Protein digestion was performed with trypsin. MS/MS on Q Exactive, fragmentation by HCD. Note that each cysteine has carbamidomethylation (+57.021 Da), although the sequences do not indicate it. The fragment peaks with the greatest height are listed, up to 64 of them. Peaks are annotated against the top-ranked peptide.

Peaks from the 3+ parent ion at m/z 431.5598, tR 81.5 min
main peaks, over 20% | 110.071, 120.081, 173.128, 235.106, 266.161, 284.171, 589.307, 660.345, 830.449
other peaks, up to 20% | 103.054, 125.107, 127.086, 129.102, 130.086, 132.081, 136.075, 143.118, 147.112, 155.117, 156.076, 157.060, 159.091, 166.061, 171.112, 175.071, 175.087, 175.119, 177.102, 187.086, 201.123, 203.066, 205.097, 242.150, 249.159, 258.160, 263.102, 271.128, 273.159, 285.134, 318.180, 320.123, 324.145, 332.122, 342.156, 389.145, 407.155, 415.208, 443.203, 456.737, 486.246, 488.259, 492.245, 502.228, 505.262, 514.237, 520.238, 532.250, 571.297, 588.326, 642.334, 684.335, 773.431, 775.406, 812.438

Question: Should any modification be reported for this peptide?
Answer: No, none to report.

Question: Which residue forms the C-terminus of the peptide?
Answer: K (lysine).

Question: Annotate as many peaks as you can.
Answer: 147.112 y(1), 284.171 y(2), 488.259 y(4), 589.307 y(5), 660.345 y(6), 773.431 y(7), 830.449 y(8), 201.123 b(2), 520.238 b(5), 129.102 y(1)-H2O, 130.086 y(1)-NH3, 266.161 y(2)-H2O, 571.297 y(5)-H2O, 642.334 y(6)-H2O, 812.438 y(8)-H2O, 502.228 b(5)-H2O, 173.128 a(2), 492.245 a(5), 143.118 int. GL-CO, 171.112 int. GL, 175.071 int. SD-CO, 177.102 int. FG-CO, 203.066 int. SD, 205.097 int. FG, 235.106 int. DF-CO, 242.150 int. GLA, 263.102 int. DF, 285.134 int. FH, 318.180 int. FGL, 320.123 int. DFG, 342.156 int. GFH, 407.155 int. SDFG, 443.203 int. TGFH, 110.071 immonium H, 120.081 immonium F

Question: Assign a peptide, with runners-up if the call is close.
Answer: LSDFGLATGFHK
How sure: 99%

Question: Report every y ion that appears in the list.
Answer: y1, y2, y4, y5, y6, y7 and y8.

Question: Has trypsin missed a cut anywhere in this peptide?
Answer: None.